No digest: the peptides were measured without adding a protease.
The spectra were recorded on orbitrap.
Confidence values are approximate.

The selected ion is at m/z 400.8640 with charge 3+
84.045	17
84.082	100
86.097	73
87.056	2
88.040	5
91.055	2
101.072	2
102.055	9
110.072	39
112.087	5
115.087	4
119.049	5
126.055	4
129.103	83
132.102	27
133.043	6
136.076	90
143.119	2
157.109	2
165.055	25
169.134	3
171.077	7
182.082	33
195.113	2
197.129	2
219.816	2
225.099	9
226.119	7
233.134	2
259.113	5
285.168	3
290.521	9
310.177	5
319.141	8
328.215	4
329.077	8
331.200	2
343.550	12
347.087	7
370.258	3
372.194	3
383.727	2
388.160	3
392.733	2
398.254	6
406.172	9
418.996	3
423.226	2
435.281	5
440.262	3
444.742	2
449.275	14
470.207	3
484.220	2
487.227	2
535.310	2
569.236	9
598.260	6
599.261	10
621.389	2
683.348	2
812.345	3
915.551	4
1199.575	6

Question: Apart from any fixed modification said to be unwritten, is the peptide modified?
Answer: Yes, it has oxidation on M2.

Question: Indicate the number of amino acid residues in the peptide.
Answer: 9 residues in total.

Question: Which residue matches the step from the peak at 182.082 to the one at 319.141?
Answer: Gap of 137.059 observed, consistent with residue mass 137.059 for histidine (H).

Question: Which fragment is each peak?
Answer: y1 = 182.082, y2 = 319.141, y3 = 406.172, y4 = 569.236, y6 = 812.345, b3++ = 195.113, y3-H2O = 388.160, b2-NH3 = 259.113, b3-NH3 = 372.194, b4-NH3 = 487.227, immonium K-NH3 = 84.082, immonium L/I = 86.097, immonium D = 88.040, immonium H = 110.072, immonium Y = 136.076

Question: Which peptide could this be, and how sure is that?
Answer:
1. KM[Oxidation]LDKYSHY - very high

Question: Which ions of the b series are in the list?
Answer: b3.

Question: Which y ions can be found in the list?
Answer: y1, y2, y3, y4 and y6.

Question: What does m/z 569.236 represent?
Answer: The signal at m/z 569.236 is annotated y4: the last 4 residues (YSHY), charge 1+.

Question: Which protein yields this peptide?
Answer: Dedicator of cytokinesis protein 11 (DOCK11, Q5JSL3), residues 243 to 251.